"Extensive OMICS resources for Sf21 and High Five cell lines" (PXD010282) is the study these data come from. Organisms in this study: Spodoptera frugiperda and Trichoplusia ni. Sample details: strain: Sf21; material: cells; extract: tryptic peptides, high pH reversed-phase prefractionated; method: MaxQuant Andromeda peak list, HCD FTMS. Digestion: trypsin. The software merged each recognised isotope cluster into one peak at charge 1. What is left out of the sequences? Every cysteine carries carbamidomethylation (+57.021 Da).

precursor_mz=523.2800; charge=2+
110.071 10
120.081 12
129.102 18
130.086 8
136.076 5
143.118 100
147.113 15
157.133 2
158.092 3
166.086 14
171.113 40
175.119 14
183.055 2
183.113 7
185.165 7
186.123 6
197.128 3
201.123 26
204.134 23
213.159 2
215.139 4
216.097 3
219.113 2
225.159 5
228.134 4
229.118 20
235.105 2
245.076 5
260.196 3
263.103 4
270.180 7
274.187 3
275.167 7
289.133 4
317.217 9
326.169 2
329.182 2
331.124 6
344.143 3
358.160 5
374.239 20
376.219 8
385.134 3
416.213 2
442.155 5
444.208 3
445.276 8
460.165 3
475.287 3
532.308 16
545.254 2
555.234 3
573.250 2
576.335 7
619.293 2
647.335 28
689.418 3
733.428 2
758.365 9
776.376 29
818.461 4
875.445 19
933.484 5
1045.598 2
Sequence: GIVEDSAGLGK (99%)
Modifications: none
Molecular formula: C44H76N12O17
Monoisotopic mass: 1044.5451 Da
Matched intensity: 71%
Backbone bonds with an ion: 9 of 10
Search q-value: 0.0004
Neutral mass: 1044.545 Da
Order taken from the database: G1-I2
Peak assignments:
| m/z | ion |
|---|---|
| 129.102 | y1-H2O |
| 130.086 | y1-NH3 |
| 143.118 | a2 |
| 147.113 | y1 |
| 171.113 | b2 |
| 185.165 | internal IV-CO |
| 186.123 | y2-H2O |
| 201.123 | internal VE-CO |
| 204.134 | y2 |
| 213.159 | internal IV |
| 216.097 | internal SAG |
| 228.134 | internal GLG |
| 229.118 | internal VE |
| 245.076 | internal ED |
| 270.180 | b3 |
| 317.217 | y3 |
| 329.182 | internal SAGL |
| 331.124 | internal DSAG |
| 344.143 | internal VED |
| 374.239 | y4 |
| 445.276 | y5 |
| 532.308 | y6 |
| 647.335 | y7 |
| 758.365 | y8-H2O |
| 776.376 | y8 |
| 875.445 | y9 |